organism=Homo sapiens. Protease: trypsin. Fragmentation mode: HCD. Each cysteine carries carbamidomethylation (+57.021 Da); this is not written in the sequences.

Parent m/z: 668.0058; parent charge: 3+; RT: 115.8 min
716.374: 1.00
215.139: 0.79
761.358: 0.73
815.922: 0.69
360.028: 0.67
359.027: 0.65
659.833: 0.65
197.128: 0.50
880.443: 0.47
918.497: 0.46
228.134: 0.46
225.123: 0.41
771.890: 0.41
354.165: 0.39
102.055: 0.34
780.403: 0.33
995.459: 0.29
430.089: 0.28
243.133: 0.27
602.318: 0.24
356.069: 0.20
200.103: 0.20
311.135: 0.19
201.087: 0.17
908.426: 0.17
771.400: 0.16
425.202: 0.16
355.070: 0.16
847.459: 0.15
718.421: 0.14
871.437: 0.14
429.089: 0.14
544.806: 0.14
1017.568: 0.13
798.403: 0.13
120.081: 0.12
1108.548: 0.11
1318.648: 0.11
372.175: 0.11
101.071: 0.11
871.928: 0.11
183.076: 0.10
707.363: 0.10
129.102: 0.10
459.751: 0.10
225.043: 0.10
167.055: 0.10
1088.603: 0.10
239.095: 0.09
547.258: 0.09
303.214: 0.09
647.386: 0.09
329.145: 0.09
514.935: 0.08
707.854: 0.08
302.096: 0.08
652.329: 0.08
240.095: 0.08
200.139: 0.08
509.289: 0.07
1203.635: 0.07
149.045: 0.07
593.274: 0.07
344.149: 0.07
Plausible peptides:
1. ELEAQLDDAVAEASKERK (99%)
Mods: none
Theoretical neutral mass: 2001.0015 Da
Precursor mass error: -2.9 ppm
Bond coverage: 13 of 17
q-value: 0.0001
Species: Homo sapiens
Precursor neutral mass: 2000.996 Da
Peak identities: immonium Q (101.071); a1 (102.055); y1-H2O (129.102); EA-H2O internal (183.076); AQ internal (200.103); EA internal (201.087); a2 (215.139); b2-H2O (225.123); b2 (243.133); DDA internal (302.096); y2 (303.214); EAQ-H2O internal (311.135); EAQ internal (329.145); b3-H2O (354.165); b3 (372.175); b4-H2O (425.202); y8^2 (459.751); y9^2 (509.289); y10^2 (544.806); y11^2 (602.318); y5 (647.386); y12^2 (659.833); y13-H2O^2 (707.363); y13-NH3^2 (707.854); y13^2 (716.374); y6 (718.421); y14-H2O^2 (771.400); y14-NH3^2 (771.890); y14^2 (780.403); y15^2 (815.922); y7 (847.459); y16-H2O^2 (871.437); y16-NH3^2 (871.928); y16^2 (880.443); y8 (918.497); y9 (1017.568); y10 (1088.603); y11 (1203.635); y12 (1318.648)